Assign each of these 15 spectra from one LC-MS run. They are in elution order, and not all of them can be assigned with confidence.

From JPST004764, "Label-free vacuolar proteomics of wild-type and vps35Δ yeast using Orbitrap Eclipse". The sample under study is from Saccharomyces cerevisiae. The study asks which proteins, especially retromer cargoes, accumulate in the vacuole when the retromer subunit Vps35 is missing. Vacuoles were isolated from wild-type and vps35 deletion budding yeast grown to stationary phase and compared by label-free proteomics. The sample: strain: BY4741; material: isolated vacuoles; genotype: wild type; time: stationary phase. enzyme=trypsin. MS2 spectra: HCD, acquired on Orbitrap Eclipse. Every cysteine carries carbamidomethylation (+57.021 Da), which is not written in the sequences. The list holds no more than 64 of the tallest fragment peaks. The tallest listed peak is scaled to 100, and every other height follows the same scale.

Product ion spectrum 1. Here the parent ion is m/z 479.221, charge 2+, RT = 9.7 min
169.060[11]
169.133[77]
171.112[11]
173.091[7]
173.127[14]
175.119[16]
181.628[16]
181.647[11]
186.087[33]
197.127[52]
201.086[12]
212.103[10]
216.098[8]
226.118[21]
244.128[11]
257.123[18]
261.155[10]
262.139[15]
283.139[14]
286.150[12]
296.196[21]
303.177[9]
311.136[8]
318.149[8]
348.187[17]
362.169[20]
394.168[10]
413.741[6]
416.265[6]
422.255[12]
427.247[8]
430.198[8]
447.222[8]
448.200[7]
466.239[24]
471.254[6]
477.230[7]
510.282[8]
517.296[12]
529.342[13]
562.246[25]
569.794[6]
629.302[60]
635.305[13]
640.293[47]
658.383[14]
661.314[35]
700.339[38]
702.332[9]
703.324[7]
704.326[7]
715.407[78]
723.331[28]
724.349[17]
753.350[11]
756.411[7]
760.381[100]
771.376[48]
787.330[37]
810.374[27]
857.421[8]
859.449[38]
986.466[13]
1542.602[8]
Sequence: GLM[+15.9949]YESNK 90%
Modifications: oxidation on M3; Protein match: Uncharacterized protein YML020W (YML020W, Q03722)
Assignments: y_5 (640.29), y_6 (787.33), y_6-CH4SO (723.33), y_6-CH4SO++ (362.17), y_3 (348.19), b_2 (171.11), y_2-NH3 (244.13), y_6++ (394.17), y_2 (261.16), b_3 (318.15), precursor-CH4SO++ (447.22), y_4 (477.23)

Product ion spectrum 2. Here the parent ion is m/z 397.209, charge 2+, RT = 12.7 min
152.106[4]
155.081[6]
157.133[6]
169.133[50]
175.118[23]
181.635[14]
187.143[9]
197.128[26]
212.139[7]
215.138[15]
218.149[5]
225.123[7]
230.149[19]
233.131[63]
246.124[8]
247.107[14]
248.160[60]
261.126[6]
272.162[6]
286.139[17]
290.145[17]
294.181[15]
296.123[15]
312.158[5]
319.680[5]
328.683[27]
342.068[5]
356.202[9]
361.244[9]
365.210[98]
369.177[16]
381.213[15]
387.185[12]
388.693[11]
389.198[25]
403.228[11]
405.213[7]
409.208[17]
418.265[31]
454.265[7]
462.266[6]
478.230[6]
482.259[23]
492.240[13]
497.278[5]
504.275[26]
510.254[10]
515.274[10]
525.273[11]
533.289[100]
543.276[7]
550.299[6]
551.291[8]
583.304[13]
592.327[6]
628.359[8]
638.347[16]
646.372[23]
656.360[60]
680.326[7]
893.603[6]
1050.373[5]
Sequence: M[+15.9949]IDGLTK 99%
Modifications: oxidation on M1; Protein match: RuvB-like protein 2 (RVB2, Q12464)
Assignments: y_5 (533.29), precursor-CH4SO++ (365.21), a_2 (233.13), y_2 (248.16), y_4 (418.27), b_2-CH4SO (197.13), b_5-CH4SO (482.26), y_6 (646.37), y_2-H2O (230.15), int. IDG (286.14), b_4-CH4SO (369.18), b_6-CH4SO (583.30), int. DGLT (387.19), precursor-NH3++ (388.69), y_5-H2O (515.27), y_3 (361.24), y_6-H2O (628.36), b_2 (261.13), int. GLT (272.16)

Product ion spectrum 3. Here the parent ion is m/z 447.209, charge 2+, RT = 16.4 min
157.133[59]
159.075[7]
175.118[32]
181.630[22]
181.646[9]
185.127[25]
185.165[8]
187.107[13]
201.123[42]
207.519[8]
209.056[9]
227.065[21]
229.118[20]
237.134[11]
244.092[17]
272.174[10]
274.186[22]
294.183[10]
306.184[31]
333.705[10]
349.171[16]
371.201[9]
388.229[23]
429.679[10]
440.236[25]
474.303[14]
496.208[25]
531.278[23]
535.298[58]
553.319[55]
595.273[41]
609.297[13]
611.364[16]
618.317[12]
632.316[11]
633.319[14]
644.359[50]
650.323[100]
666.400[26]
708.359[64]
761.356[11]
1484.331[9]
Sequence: DQDFNVR 99%
Modifications: none; Protein match: Phosphatidylinositol 4-kinase LSB6 (LSB6, P42951)
Assignments: y_5 (650.32), y_4 (535.30), y_1 (175.12), y_3 (388.23), y_2 (274.19), b_2-NH3 (227.07), b_2 (244.09), y_6-NH3 (761.36), y_5-H2O (632.32), y_3-NH3 (371.20)

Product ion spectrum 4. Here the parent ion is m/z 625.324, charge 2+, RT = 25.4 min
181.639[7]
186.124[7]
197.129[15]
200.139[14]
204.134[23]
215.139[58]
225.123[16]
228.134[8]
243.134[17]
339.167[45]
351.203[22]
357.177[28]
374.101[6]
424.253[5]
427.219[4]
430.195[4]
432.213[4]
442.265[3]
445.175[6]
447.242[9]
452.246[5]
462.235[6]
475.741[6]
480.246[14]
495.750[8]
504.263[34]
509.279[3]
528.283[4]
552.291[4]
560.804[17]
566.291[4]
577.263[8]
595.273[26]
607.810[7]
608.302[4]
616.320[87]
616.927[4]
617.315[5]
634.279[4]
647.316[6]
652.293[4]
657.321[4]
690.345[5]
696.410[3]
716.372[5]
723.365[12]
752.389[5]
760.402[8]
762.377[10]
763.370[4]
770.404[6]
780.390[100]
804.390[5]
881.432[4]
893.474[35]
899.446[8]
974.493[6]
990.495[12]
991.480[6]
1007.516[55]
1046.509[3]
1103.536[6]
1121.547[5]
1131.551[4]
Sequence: ELNLGKDEFGK 99%
Modifications: none; Protein match: Dipeptidyl aminopeptidase B (DAP2, P18962)
Assignments: y_7 (780.39), precursor-H2O++ (616.32), a_2 (215.14), y_9 (1007.52), b_3-H2O (339.17), y_8 (893.47), y_9++ (504.26), b_3 (357.18), y_5 (595.27), y_2 (204.13), y_3 (351.20), y_10++ (560.80), b_2 (243.13), b_2-H2O (225.12), int. LN-CO (200.14), y_4 (480.25), y_9-NH3 (990.50), y_6 (723.37), y_7-H2O (762.38), y_8++ (447.24), b_8 (899.45), int. LN (228.13), y_9-NH3++ (495.75), y_5-H2O (577.26), y_2-H2O (186.12), b_7 (770.40), b_10 (1103.54), y_4-H2O (462.24), b_7-H2O (752.39), y_7-NH3 (763.37), y_10-NH3++ (552.29), b_8-H2O (881.43), int. GKDE (430.20), b_9 (1046.51)

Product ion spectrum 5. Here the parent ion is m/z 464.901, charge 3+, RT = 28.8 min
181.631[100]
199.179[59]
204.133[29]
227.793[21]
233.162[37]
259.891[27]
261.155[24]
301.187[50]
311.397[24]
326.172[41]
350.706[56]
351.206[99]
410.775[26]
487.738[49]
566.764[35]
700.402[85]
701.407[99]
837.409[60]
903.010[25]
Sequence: LFTGHGSDINFGK 90%
Modifications: none; Protein match: V-type proton ATPase subunit c'' (VMA16, P23968)
Assignments: y_3 (351.21), y_8 (837.41), y_9++ (487.74), a_2 (233.16), y_11++ (566.76), y_2 (204.13), b_2 (261.16)

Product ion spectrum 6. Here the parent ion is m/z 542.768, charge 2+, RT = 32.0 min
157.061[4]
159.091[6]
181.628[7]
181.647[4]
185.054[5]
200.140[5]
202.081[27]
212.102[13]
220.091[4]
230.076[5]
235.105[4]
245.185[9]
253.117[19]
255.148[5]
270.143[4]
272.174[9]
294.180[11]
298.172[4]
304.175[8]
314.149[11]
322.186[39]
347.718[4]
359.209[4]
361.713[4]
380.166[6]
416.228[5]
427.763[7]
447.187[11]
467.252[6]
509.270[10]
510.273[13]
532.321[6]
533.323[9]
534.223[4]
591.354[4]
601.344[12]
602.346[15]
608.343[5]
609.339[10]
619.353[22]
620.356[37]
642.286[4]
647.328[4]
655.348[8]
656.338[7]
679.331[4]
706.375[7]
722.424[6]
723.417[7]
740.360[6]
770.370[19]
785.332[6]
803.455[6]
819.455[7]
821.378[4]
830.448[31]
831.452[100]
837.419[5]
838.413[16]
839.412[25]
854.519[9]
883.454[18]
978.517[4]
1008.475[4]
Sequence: SNLDM[+15.9949]TIFK 90%
Modifications: oxidation on M5; Protein match: Putative uncharacterized protein YLR173W (YLR173W, Q06247)
Assignments: b_2 (202.08), y_6 (770.37), y_7 (883.45), y_2 (294.18), y_5 (655.35), y_7-CH4SO (819.46), y_6-CH4SO (706.38), b_2-NH3 (185.05)

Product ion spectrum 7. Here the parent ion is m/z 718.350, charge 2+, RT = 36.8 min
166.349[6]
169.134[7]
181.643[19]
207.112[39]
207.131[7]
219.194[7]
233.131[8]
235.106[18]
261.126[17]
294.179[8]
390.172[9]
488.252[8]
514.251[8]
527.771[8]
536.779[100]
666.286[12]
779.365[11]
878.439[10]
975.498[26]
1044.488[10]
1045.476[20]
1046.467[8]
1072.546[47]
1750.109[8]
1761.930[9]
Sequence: SFEPPVLSDETSK 99%
Modifications: none; Protein match: NPC intracellular sterol transporter 1-related protein 1 (NCR1, Q12200)
Assignments: y_10++ (536.78), y_10 (1072.55), a_2 (207.11), y_9 (975.50), b_2 (235.11), y_6 (666.29), y_7 (779.37), y_8 (878.44), y_10-H2O++ (527.77), y_9++ (488.25), int. PPV (294.18)

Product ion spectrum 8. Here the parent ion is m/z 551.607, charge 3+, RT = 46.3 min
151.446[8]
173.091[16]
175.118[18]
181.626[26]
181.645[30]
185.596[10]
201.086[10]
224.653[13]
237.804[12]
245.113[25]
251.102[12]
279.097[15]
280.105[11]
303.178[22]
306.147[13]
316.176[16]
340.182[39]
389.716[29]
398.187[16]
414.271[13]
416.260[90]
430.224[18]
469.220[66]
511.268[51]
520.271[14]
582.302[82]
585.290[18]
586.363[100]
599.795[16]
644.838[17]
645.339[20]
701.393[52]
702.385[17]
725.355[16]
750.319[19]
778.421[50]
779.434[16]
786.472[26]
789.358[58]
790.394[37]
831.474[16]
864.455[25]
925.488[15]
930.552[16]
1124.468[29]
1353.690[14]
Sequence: HLM[+15.9949]LYDYDGILQR 99%
Modifications: oxidation on M3; Protein match: Dehydrodolichyl diphosphate synthase complex subunit NUS1 (NUS1, Q12063)
Assignments: y_5 (586.36), y_3 (416.26), b_6 (789.36), y_6 (701.39), b_4 (511.27), b_9 (1124.47), y_7 (864.46), y_2 (303.18), y_1 (175.12), b_3 (398.19), b_6-CH4SO (725.36)

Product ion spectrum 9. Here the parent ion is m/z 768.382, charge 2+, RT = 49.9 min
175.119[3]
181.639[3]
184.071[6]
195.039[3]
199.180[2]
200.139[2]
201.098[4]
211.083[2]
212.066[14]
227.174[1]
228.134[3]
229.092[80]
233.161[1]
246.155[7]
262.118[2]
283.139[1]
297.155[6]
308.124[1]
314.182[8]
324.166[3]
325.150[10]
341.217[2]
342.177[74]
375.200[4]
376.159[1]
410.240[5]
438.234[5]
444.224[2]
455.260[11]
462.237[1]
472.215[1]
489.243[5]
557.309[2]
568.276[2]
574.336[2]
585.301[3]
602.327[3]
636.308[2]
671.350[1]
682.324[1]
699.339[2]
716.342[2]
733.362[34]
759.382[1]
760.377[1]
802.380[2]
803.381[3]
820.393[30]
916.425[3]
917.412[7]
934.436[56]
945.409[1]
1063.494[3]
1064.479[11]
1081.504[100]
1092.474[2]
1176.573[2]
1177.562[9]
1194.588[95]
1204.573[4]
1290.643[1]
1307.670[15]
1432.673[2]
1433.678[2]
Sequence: NNILFNSPFNEAR 99%
Modifications: none; Protein match: ATP-dependent bile acid permease (YBT1, P32386)
Assignments: y_9 (1081.50), y_10 (1194.59), b_2 (229.09), b_3 (342.18), y_8 (934.44), y_6 (733.36), y_7 (820.39), y_11 (1307.67), b_2-NH3 (212.07), y_9-NH3 (1064.48), b_4 (455.26), b_3-NH3 (325.15), y_10-NH3 (1177.56), a_3 (314.18), y_2 (246.16), y_8-NH3 (917.41), b_4-NH3 (438.23), y_4 (489.24), a_2 (201.10), y_3 (375.20), y_9-H2O (1063.49), y_1 (175.12), b_3-H2O (324.17), b_5 (602.33), int. NI (228.13), y_8-H2O (916.43), b_5-NH3 (585.30), int. IL-CO (199.18), y_5 (636.31), y_10-H2O (1176.57), b_2-H2O (211.08), int. FN (262.12), int. NIL (341.22), int. NI-CO (200.14), y_7-H2O (802.38), a_5 (574.34), b_6-NH3 (699.34), int. IL (227.17), y_4-NH3 (472.22), y_11-NH3 (1290.64), int. LFNS (462.24), precursor-H2O++ (759.38)

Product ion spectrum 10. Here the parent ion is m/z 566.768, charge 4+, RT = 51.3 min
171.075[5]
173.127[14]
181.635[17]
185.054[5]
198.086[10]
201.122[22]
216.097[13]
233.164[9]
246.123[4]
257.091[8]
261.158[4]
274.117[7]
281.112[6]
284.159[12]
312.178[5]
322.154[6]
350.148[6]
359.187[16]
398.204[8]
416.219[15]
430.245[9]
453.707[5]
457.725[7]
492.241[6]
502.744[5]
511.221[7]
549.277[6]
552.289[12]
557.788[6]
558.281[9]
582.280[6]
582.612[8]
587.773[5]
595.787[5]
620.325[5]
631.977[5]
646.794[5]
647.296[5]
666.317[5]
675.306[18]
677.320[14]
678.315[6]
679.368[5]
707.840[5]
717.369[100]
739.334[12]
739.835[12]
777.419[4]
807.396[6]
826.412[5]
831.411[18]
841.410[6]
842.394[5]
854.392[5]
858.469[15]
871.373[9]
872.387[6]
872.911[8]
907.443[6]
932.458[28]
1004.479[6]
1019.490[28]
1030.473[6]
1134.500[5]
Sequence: GSDIFPGLGAGSALDFM[+15.9949]YHHR 90%
Modifications: oxidation on M17; Protein match: Inactive metallocarboxypeptidase ECM14 (ECM14, P38836)
Assignments: y_11++ (675.31), y_13++ 13C (739.84), y_13++ (739.33), y_16+++ 13C (582.61), y_16++ (872.91), y_7++ (511.22), y_16+++ (582.28), y_10++ 13C (647.30), y_2 (312.18), y_10++ (646.79), b_9-H2O (826.41), y_8 (1134.50), y_6++ (453.71)

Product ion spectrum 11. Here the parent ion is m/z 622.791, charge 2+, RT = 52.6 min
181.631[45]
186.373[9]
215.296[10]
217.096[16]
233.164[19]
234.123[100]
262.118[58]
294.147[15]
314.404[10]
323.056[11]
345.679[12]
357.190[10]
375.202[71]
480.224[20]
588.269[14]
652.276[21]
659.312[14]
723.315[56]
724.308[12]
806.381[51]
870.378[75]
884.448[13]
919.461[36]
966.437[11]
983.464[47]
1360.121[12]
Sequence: NFLFAGDWM[+15.9949]K 90%
Modifications: oxidation on M9
Assignments: a_2 (234.12), y_7 (870.38), b_3 (375.20), b_2 (262.12), y_6 (723.32), y_7-CH4SO (806.38), y_8 (983.46), y_8-CH4SO (919.46), y_5 (652.28), y_3 (480.22), y_2 (294.15), y_6-CH4SO (659.31), y_8-NH3 (966.44), b_3-H2O (357.19)

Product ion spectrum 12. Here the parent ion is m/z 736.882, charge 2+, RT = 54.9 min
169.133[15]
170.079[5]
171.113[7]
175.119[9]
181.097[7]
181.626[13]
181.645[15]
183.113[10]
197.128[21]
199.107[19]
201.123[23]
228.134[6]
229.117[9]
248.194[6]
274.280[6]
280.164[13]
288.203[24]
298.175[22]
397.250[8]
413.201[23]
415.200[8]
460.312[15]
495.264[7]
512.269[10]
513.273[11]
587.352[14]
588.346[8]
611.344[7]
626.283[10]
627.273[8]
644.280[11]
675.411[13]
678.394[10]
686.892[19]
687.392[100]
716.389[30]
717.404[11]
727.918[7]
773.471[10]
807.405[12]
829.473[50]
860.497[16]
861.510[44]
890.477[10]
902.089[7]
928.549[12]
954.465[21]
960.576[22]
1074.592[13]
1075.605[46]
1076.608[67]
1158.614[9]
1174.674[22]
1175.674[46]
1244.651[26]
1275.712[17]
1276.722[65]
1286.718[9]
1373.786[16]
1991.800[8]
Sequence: EVSDNVIEALDLR 99%
Modifications: none; Protein match: GPI transamidase component GPI17 (GPI17, Q04080)
Assignments: y_7 (829.47), y_6 (716.39), y_11 (1244.65), y_2 (288.20), a_2 (201.12), y_5 (587.35), y_8 (928.55), b_6 (644.28), b_6-H2O (626.28), y_1 (175.12), b_2 (229.12), b_6-NH3 (627.27)

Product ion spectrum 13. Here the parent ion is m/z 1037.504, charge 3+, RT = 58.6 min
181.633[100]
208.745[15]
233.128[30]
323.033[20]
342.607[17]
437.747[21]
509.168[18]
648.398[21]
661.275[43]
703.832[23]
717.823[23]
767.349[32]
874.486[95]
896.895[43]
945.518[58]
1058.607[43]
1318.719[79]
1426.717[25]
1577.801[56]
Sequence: YPFEDGVTM[+15.9949]AHGIVGSDPYLAPEVITSTK 90%
Modifications: oxidation on M9; Protein match: Serine/threonine-protein kinase HRK1 (HRK1, Q08732)
Assignments: y_8 (874.49), y_12 (1318.72), y_9 (945.52), y_15 (1577.80), b_17++ (896.90), b_12++ (661.28), y_10 (1058.61), b_14++ (767.35), a_2 (233.13), b_13++ (717.82), y_6 (648.40), y_8++ (437.75)

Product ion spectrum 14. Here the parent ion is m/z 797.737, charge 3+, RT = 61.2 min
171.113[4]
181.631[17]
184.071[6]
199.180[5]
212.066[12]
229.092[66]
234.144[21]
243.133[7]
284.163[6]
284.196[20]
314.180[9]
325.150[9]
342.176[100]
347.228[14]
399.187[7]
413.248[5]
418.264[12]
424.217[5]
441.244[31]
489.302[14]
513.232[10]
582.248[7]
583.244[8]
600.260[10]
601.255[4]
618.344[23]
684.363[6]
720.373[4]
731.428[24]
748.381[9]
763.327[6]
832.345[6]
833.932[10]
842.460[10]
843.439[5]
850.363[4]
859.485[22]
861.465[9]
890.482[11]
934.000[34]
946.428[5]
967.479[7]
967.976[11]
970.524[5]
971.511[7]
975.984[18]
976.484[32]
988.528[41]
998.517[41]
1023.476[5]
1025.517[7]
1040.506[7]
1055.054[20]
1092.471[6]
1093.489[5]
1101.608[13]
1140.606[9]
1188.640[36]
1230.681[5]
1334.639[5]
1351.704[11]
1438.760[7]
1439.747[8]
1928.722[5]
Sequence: NNIVPSVDNSYSLEQIEAALSK 99%
Modifications: none; Protein match: Ribonuclease T2-like (RNY1, Q02933)
Assignments: b_3 (342.18), b_2 (229.09), y_9 (988.53), y_11 (1188.64), y_18++ 13C (976.48), b_4 (441.24), y_7 (731.43), y_6 (618.34), y_8 (859.49), y_2 (234.14), y_18++ (975.98), y_3 (347.23), y_5 (489.30), y_10 (1101.61), y_4 (418.26), b_2-NH3 (212.07), y_18-NH3++ 13C (967.98), y_12 (1351.70), int. PSVDNS (600.26), int. PSVDN (513.23), y_8-NH3 (842.46), a_3 (314.18), b_3-NH3 (325.15), int. PSVD (399.19), y_18-NH3++ (967.48), b_10 (1040.51), y_19++ (1025.52), int. LE (243.13), b_10-NH3 (1023.48), y_9-H2O (970.52), b_4-NH3 (424.22), a_4 (413.25)

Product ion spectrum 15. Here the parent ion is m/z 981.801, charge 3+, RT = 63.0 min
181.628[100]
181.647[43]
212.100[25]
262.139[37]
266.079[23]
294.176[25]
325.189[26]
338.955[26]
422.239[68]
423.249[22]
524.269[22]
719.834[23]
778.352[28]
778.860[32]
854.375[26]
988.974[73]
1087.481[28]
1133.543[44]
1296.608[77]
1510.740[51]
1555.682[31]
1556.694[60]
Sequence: LMSLFM[+15.9949]DIPPVQPNEQFTWEYVDK 30%; or LM[+15.9949]SLFMDIPPVQPNEQFTWEYVDK 25%
Assignments under the best match: y_16++ (988.97), int. PPVQ (422.24), y_2 (262.14), y_12++ 13C (778.86), y_12 (1555.68), y_12++ (778.35), b_7 (854.38), y_4 (524.27)